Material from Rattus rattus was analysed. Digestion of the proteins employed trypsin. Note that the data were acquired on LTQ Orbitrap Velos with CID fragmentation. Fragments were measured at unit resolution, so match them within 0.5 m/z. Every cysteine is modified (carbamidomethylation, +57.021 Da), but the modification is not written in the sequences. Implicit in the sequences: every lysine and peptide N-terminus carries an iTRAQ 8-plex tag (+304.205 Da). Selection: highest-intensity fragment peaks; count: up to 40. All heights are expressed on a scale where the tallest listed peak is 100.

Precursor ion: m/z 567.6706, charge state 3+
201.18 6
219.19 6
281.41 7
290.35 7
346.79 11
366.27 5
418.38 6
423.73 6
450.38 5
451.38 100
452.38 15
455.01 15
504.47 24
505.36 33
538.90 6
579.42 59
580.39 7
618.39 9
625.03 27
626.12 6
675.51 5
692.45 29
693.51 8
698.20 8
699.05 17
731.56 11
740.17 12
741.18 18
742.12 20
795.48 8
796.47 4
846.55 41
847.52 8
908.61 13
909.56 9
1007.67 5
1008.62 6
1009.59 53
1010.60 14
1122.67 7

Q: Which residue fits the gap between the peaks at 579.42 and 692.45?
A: Taking the difference yields 113.03, in agreement with leucine or isoleucine (L/I), residue mass 113.08.

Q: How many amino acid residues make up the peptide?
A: A total of 9 residues.

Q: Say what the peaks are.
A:
m/z 451.38: y1+ +K
m/z 579.42: y2+ +Q
m/z 290.35: y2++
m/z 692.45: y3+ +L
m/z 346.79: y3++
m/z 418.38: b1+ +L
m/z 618.39: b3+ +EA
m/z 731.56: b4+ +L
m/z 366.27: b4++
m/z 846.55: b5+ +D
m/z 423.73: b5++
m/z 1009.59: b6+ +Y
m/z 505.36: b6++
m/z 1122.67: b7+ +L
m/z 675.51: y3-NH3+
m/z 452.38: y1+ isotope
m/z 580.39: y2+ isotope
m/z 693.51: y3+ isotope
m/z 847.52: b5+ isotope
m/z 1010.60: b6+ isotope

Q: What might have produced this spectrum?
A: LEALDYLQK (99%)

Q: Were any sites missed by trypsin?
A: No missed cleavages.